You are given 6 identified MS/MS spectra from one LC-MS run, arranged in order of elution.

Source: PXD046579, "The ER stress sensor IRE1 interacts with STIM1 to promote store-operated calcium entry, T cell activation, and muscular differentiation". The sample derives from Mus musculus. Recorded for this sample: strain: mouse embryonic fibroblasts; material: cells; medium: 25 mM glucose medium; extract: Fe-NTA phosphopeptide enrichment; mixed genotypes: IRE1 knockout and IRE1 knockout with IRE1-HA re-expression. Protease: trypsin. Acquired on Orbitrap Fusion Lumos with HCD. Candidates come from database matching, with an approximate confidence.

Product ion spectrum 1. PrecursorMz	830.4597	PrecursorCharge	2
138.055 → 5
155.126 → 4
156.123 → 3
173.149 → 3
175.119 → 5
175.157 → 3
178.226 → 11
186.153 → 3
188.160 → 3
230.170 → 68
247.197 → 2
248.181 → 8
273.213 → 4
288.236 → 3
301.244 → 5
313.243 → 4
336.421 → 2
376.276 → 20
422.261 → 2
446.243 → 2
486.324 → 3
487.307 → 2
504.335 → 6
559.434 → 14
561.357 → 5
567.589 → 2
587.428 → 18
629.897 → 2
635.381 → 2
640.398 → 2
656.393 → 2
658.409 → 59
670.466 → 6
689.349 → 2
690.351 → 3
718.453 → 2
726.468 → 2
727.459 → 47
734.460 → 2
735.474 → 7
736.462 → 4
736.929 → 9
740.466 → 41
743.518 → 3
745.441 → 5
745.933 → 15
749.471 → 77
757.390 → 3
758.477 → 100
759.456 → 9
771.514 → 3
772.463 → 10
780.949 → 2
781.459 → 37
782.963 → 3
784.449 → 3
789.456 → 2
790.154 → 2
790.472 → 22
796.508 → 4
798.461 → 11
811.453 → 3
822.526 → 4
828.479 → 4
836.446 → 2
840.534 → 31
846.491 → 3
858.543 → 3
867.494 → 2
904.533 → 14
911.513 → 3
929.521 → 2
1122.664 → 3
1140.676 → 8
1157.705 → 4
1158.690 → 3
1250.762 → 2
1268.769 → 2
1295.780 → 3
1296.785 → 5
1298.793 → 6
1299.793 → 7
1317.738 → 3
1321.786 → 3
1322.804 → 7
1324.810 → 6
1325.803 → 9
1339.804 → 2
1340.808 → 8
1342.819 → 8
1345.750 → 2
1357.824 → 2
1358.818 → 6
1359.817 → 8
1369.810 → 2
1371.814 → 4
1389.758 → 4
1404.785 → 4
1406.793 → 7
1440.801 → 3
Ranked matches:
* (tmt)-K(tmt)M(ox)T(ph)SPGQK(tmt) - strong
* (tmt)-K(tmt)M(ox)TS(ph)PGQK(tmt) - very weak
Fragment matches for the first candidate:
  230.17 intact tag
  376.28 y1
  486.32 y2-H2O
  487.31 y2-NH3
  504.34 y2
  559.43 a1
  561.36 y3
  587.43 b1
  640.40 y4-H2O
  658.41 y4
  670.47 b2-CH4SO
  734.46 b2
  745.44 y5
  798.46 p-CH4SO^2
  828.48 y6-H3PO4
  904.53 b4-H3PO4

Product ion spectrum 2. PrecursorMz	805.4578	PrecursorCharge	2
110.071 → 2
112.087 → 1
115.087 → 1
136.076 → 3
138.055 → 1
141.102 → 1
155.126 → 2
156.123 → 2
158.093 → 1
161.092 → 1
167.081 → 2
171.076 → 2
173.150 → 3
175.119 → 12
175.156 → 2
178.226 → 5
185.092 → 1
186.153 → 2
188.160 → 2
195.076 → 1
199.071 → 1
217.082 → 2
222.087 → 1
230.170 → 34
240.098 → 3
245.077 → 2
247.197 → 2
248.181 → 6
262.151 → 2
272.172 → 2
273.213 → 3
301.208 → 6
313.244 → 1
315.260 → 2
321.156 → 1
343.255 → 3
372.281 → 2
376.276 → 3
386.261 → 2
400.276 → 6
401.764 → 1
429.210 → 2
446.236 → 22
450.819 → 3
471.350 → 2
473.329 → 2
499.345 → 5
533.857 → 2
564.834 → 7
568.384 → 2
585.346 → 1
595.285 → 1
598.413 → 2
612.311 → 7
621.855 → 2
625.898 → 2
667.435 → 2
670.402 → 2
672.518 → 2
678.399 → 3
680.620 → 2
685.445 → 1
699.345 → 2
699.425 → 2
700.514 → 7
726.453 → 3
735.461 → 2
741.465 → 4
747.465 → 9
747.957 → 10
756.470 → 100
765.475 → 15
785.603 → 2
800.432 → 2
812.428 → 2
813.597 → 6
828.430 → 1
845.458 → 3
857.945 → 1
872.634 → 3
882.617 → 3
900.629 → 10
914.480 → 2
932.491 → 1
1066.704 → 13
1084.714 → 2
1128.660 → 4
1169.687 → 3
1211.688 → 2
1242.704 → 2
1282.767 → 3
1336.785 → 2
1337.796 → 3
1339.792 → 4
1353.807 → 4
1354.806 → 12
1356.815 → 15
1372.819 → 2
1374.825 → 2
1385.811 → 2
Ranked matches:
* (tmt)-LK(tmt)LSPS(ph)PSSR - very strong
Fragment matches:
  112.09 imm R-NH3
  158.09 y1-NH3
  167.08 int SP-H2O
  175.12 y1
  185.09 int SP
  230.17 intact tag
  262.15 y2
  315.26 a1
  343.26 b1
  429.21 y4-NH3
  446.24 y4
  471.35 int K(tmt)L
  499.35 b5^2
  533.86 b6-H3PO4^2
  585.35 y9-H3PO4^2
  612.31 y6-H3PO4
  625.90 b8-H3PO4^2
  672.52 a2
  699.35 y7-H3PO4
  700.51 b2
  756.47 p-H3PO4^2
  785.60 a3
  812.43 y8-H3PO4
  813.60 b3
  872.63 a4
  882.62 b4-H2O
  900.63 b4
  1066.70 b6-H3PO4
  1169.69 y9-H3PO4

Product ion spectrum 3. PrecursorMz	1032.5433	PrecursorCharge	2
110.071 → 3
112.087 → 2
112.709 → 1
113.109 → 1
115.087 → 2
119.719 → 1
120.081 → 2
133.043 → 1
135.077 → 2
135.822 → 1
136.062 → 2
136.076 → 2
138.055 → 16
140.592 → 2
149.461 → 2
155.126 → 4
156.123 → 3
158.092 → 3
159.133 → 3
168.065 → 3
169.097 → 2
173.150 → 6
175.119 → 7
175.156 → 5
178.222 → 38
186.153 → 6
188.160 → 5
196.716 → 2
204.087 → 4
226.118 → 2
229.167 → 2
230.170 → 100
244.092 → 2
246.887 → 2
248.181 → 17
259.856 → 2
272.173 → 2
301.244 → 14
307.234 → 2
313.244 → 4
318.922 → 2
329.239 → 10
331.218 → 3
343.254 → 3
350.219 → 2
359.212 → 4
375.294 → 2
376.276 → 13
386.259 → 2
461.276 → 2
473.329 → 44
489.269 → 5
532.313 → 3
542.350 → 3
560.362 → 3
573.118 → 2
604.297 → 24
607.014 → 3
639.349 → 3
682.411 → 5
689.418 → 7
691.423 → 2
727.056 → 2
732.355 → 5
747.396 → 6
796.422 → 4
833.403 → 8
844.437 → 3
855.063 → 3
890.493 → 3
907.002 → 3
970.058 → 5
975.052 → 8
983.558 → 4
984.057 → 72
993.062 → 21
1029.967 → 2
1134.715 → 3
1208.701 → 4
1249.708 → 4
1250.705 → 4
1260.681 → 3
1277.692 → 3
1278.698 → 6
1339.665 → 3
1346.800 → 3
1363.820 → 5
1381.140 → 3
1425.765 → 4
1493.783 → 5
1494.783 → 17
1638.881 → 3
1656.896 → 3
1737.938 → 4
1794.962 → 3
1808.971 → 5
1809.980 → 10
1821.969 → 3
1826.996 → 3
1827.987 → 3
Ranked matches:
* (tmt)-VC(cam)DQTSK(tmt)FS(ph)PK(tmt) - very strong
Fragment matches:
  120.08 imm F
  133.04 imm C(cam)
  230.17 intact tag
  301.24 a1
  329.24 b1
  376.28 y1
  461.28 a2
  473.33 y2
  489.27 b2
  542.35 y3-H3PO4
  604.30 b3
  639.35 b7^2
  689.42 y4-H3PO4
  732.36 b4
  747.40 b9-H3PO4^2
  833.40 b5
  983.56 p-H3PO4^2
  1277.69 b7
  1493.78 b9-H3PO4

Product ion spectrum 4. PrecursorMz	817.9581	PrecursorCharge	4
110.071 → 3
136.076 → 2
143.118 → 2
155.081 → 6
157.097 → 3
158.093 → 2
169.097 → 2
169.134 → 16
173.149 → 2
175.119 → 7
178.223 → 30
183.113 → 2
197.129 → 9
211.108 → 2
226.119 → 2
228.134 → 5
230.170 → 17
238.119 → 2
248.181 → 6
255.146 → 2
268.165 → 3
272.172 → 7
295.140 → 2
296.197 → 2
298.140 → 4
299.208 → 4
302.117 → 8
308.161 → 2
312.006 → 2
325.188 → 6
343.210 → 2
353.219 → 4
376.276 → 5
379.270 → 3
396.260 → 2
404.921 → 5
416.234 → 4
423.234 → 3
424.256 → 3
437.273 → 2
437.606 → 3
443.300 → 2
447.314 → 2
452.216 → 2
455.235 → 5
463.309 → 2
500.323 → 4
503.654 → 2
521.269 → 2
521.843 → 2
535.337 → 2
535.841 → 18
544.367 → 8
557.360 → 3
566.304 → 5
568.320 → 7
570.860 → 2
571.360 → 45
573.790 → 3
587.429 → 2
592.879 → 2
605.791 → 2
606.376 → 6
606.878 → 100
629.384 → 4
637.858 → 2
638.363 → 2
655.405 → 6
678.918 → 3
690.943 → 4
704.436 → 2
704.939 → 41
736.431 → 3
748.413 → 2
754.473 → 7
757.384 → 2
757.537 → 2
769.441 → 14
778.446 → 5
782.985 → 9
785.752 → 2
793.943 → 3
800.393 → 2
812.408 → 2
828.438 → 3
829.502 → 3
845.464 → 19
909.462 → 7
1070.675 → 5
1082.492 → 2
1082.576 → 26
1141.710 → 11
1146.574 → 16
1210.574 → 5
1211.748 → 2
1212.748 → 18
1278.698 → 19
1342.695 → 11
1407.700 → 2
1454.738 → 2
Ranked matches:
* (tmt)-K(tmt)AVQGGAAAPVVGAVQPVPGM(ox)PPM(ox)PQAPR - very strong
Fragment matches:
  155.08 int PG
  157.10 int VG
  158.09 y1-NH3
  169.10 int AP
  169.13 int PV-CO
  175.12 y1
  197.13 int PV
  226.12 int QP
  228.13 int VQ
  230.17 intact tag
  255.15 y2-NH3
  268.17 int APV
  272.17 y2
  296.20 int PVV
  302.12 int PGM(ox)
  325.19 int VQP
  343.21 y3
  353.22 int PVVG
  379.27 b3^2
  423.23 y8-CH4SO^2
  424.26 int VQPV
  443.30 b4^2
  455.24 y8^2
  500.32 b6^2
  535.84 b7^2
  568.32 y5
  571.36 b8^2
  573.79 y11-CH4SO^2
  587.43 b1
  605.79 y11^2
  606.88 b9^2
  655.41 b10^2
  704.94 b11^2
  748.41 y7-CH4SO
  754.47 b12^2
  757.54 b3
  782.99 b13^2
  812.41 y7
  845.46 y8-CH4SO
  909.46 y8
  1070.68 b7
  1141.71 b8
  1146.57 y11-CH4SO
  1210.57 y11
  1212.75 b9
  1342.70 y13-CH4SO

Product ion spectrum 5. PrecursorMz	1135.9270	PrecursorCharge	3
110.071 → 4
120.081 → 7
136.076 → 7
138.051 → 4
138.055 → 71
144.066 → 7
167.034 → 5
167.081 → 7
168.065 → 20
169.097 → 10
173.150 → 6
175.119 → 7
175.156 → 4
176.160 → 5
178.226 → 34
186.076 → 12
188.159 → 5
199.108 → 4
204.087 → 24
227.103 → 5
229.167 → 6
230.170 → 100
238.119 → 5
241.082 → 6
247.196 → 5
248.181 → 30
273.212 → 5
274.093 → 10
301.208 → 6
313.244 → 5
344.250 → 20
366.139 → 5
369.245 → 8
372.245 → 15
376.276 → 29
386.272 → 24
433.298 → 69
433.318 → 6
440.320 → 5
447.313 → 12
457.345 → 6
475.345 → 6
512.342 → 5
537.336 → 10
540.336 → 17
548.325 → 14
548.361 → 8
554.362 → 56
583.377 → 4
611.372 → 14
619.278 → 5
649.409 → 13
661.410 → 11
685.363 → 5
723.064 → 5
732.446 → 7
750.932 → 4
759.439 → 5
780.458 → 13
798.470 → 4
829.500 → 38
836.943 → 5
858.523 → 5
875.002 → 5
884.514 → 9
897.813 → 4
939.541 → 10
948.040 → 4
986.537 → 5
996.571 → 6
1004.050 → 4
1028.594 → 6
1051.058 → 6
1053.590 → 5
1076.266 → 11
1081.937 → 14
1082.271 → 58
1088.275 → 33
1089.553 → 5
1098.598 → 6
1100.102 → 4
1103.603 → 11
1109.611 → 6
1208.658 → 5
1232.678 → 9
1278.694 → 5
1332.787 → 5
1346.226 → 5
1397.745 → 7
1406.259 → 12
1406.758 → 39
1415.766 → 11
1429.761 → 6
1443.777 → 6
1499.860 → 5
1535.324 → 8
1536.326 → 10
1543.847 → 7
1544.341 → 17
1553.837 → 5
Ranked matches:
* (tmt)-RVS(ph)PEPELQLRPYQM(ox)EVAQPALDGK(tmt) - strong
Fragment matches:
  136.08 imm Y
  230.17 intact tag
  376.28 y1
  386.27 b1
  433.30 y2
  457.35 a2
  548.33 y3
  554.36 b3-H3PO4
  661.41 y4
  732.45 y5
  780.46 b5-H3PO4
  829.50 y6
  939.54 y7-H2O
  1028.59 y8

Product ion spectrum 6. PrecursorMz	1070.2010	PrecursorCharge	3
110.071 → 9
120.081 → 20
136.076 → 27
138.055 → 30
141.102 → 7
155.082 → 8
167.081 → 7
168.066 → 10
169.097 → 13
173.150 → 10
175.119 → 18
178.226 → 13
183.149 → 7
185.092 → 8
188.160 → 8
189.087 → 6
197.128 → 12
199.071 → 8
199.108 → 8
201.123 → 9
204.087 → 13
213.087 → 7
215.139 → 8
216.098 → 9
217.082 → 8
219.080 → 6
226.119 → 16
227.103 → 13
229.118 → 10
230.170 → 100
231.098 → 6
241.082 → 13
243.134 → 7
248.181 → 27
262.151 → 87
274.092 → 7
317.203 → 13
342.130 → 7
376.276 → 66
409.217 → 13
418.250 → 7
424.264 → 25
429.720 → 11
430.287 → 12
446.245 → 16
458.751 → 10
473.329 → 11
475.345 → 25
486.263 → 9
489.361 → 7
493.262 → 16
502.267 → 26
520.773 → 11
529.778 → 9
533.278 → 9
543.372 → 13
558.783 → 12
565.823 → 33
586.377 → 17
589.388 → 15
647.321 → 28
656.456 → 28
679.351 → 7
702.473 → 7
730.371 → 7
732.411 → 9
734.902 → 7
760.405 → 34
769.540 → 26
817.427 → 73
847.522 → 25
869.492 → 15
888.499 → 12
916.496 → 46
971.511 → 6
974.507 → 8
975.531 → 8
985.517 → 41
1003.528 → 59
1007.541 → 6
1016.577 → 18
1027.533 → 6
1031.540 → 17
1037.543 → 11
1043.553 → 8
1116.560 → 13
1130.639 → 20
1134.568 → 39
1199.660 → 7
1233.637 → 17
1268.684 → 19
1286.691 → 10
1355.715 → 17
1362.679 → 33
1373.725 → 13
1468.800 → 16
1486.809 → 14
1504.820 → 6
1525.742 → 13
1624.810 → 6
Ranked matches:
* (tmt)-SESGGLGVSMVEYVLSSS(ph)PADK(tmt)LDSR - strong
Fragment matches:
  136.08 imm Y
  141.10 int PA-CO
  169.10 int PA
  175.12 y1
  189.09 int ES-CO
  199.07 int ES-H2O
  201.12 int LS
  217.08 int ES
  219.08 int SM
  229.12 int VE
  230.17 intact tag
  262.15 y2
  317.20 b1
  418.25 a2
  424.26 y5^2
  446.25 b2
  533.28 b3
  565.82 y8^2
  586.38 int DK(tmt)L
  647.32 b5
  732.41 a6
  760.41 b6
  817.43 b7
  847.52 y5
  869.49 int PADK(tmt)LD
  888.50 a8
  916.50 b8
  975.53 a9
  985.52 b9-H2O
  1003.53 b9
  1037.54 p-H3PO4^3
  1116.56 b10-H2O
  1130.64 y8
  1134.57 b10
  1199.66 y9-H3PO4
  1233.64 b11
  1286.69 y10-H3PO4
  1362.68 b12
  1373.73 y11-H3PO4
  1486.81 y12-H3PO4
  1525.74 b13
  1624.81 b14